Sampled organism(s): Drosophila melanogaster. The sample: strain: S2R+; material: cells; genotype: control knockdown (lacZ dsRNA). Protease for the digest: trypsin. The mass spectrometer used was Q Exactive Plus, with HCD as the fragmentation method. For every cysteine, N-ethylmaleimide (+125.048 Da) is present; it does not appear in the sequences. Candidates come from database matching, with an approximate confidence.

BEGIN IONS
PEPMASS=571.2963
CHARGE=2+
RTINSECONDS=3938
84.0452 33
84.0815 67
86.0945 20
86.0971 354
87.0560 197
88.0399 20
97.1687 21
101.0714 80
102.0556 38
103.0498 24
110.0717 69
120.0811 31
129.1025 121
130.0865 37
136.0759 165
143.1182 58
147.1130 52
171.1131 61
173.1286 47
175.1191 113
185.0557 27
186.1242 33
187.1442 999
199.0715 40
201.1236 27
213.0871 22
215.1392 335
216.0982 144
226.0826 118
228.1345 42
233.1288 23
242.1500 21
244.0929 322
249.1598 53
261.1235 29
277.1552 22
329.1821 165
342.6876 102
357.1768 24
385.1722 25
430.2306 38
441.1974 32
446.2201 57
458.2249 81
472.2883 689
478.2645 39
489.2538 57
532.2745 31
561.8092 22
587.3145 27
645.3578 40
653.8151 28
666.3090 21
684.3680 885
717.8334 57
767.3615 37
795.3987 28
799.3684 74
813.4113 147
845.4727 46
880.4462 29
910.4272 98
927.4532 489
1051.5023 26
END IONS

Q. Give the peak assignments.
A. a2 187.1442; y6 684.3680; y4 472.2883; y8 927.4532; imm(L/I) 86.0971; b2 215.1392; int. NE 244.0929; imm(N) 87.0560; b3 329.1821; y7 813.4113; int. NE-CO 216.0982; int. NE-H2O 226.0826; y1 175.1191; y6 2+ 342.6876; y8-NH3 910.4272; b4 458.2249; int. TV-CO 173.1286; int. LN 228.1345; imm(E) 102.0556; a4 430.2306; b7 767.3615; imm(E-H2O) 84.0452; b4-NH3 441.1974; y7-H2O 795.3987; y5 587.3145; int. TV 201.1236; int. LNE 357.1768; int. PD 213.0871; imm(D) 88.0399

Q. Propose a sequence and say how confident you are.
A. TLNEPDPTVR
Confidence in the match: 99%

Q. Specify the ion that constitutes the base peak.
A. The peak at m/z 187.1442 comes from a2, that is, the first 2 residues (TL), charge 1+, minus CO.